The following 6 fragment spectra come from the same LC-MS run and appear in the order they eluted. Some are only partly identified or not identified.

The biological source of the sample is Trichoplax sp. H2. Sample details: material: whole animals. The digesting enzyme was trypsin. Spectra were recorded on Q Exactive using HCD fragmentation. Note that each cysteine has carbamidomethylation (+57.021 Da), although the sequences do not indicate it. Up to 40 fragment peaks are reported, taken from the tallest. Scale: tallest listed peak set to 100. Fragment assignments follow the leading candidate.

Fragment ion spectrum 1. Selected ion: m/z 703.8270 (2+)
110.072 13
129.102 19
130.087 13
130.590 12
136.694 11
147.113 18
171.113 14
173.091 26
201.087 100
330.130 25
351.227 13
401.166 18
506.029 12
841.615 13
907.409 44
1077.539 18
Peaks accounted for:
147.113 y1+
907.409 y9+
201.087 b2+
330.130 b3+
401.166 b4+
129.102 y1-H2O+
130.087 y1-NH3+
173.091 a2+
171.113 int AV
Sequence: AEEAVAM[+15.9949]AEEAAAK [90%]
Monoisotopic mass: 1405.6395 Da

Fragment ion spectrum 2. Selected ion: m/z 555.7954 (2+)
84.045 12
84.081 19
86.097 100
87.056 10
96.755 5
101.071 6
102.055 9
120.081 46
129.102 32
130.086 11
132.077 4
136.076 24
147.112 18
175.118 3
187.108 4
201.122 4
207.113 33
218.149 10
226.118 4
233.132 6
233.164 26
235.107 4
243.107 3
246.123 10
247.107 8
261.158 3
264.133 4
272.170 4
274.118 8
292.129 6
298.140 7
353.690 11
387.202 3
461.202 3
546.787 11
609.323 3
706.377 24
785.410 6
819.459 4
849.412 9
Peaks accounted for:
147.112 y1+
609.323 y5+
706.377 y6+
353.690 y6++
819.459 y7+
292.129 b2+
129.102 y1-H2O+
130.086 y1-NH3+
274.118 b2-H2O+
387.202 b3-H2O+
101.071 a1+
264.133 a2+
546.787 prec-H2O++
298.140 int PAE
461.202 int PAEY
84.045 imm E-H2O
84.081 imm K-NH3
86.097 imm L/I
102.055 imm E
136.076 imm Y
Sequence: QYLPAEYVK [99%]
Monoisotopic mass: 1109.5757 Da

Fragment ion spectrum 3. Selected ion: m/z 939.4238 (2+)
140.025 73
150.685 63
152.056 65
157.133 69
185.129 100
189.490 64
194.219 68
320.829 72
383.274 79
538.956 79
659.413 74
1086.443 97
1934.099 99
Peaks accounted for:
1086.443 y8+
185.129 b2+
157.133 a2+
Sequence: LAANSTSFFLCDM[+15.9949]QEK [60%]; something else [40%]

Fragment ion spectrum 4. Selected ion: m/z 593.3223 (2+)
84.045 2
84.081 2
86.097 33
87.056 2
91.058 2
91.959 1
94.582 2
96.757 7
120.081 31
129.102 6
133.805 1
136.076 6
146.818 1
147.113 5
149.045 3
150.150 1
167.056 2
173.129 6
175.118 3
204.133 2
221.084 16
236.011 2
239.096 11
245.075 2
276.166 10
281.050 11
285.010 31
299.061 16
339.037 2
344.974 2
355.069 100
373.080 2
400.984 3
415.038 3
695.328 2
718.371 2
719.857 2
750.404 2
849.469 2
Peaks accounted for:
147.113 y1+
276.166 b2+
129.102 y1-H2O+
84.045 imm E-H2O
84.081 imm K-NH3
120.081 imm F
Sequence: KFEHAVQQAK [60%]; something else [40%]

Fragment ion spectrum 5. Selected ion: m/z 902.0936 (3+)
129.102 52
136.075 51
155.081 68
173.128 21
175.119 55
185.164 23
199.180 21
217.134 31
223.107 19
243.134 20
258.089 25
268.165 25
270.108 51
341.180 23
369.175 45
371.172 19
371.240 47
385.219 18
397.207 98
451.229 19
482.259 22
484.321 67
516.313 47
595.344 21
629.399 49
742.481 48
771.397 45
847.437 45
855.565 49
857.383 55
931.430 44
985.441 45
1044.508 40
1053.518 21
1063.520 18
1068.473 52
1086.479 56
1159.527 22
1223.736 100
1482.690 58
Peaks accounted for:
175.119 y1+
371.240 y3+
484.321 y4+
771.397 y7+
931.430 y8+
1044.508 y9+
1159.527 y10+
217.134 a2+
Sequence: FPTGTDDELAKELQDLCGDDIPVR [90%]
Monoisotopic mass: 2703.2698 Da
Probable second peptide in the scan: ITFHGEGDQTPGLEPGDVIIILQQK, charge 3, m/z 902.48; its peaks: y4+ 516.313, y5+ 629.399, y6+ 742.481, y7+ 855.565, b9+ 985.441, b10+ 1086.479, y11+ 1223.736, b14+ 1482.690

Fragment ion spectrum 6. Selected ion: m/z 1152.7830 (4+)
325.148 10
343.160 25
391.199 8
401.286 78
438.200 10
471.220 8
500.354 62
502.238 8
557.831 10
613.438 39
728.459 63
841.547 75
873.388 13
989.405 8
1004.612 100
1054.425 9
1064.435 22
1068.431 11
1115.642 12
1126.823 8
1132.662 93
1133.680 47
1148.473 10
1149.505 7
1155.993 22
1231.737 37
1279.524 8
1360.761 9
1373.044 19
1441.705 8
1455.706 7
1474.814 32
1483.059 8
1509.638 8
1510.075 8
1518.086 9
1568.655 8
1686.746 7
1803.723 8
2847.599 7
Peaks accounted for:
401.286 y3+
500.354 y4+
613.438 y5+
728.459 y6+
841.547 y7+
1004.612 y8+
1132.662 y9+
1231.737 y10+
1474.814 y12+
1115.642 y9-NH3+
557.831 y9-H2O++
325.148 int VNE-H2O
343.160 int VNE
391.199 int VQY
438.200 int PPQD
471.220 int NQDI
Sequence: GEPPQDEQEEEEKEANNQDIGDFDYGAVNEVQYLDIVLLR [90%]
Monoisotopic mass: 4607.1100 Da